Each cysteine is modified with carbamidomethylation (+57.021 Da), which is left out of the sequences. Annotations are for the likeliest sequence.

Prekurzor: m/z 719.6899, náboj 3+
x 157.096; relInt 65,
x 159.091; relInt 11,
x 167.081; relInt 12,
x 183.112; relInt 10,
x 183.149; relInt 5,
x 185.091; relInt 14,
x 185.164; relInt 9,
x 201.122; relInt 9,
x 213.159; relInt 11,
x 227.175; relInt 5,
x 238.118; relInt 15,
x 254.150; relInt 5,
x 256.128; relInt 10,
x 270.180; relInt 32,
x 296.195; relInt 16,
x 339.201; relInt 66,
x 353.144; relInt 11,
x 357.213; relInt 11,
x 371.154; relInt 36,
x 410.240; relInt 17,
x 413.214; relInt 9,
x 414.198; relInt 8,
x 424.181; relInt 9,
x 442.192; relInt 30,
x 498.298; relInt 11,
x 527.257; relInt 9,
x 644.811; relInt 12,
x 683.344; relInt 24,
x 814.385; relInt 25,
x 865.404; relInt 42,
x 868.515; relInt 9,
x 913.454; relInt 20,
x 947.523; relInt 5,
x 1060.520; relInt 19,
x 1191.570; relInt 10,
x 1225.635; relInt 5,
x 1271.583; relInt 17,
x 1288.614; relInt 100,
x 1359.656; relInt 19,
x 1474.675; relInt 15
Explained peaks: b1 (157.096) | internal PS-18 (167.081) | internal IS-18 (183.112) | internal PS (185.091) | internal IS (201.122) | internal SAP-18 (238.118) | internal SAP (256.128) | b2 (270.180) | b3-18 (339.201) | b3 (357.213) | internal PSAD (371.154) | b4-18 (410.240) | y3 (413.214) | internal PSADA (442.192) | y4 (527.257) | y11^2 (644.811) | y6 (683.344) | y7 (814.385) | y16^2 (865.404) | y8 (913.454) | y9 (1060.520) | y10 (1191.570) | y11-17 (1271.583) | y11 (1288.614) | y12 (1359.656) | y13 (1474.675)
Rank 1: [+43.0058]-IISAPSADAPMFVMGVNHEK
ID confidence: 99%
Mods: carbamylation on the N-terminus | Calculated monoisotopic mass: 2156.0394 Da | Precursor error: +3.9 ppm | Share of listed intensity explained: 84% | Backbone bonds with an ion: 14 of 19 | Protein match: Glyceraldehyde-3-phosphate dehydrogenase (GAPDH, P04406) | Organism: Homo sapiens | Observed mass: 2156.048 Da | Stretches of unproven order: P5-A7, G15-V16, H18-K20

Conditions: This one is from Homo sapiens. MS/MS fragmentation: HCD.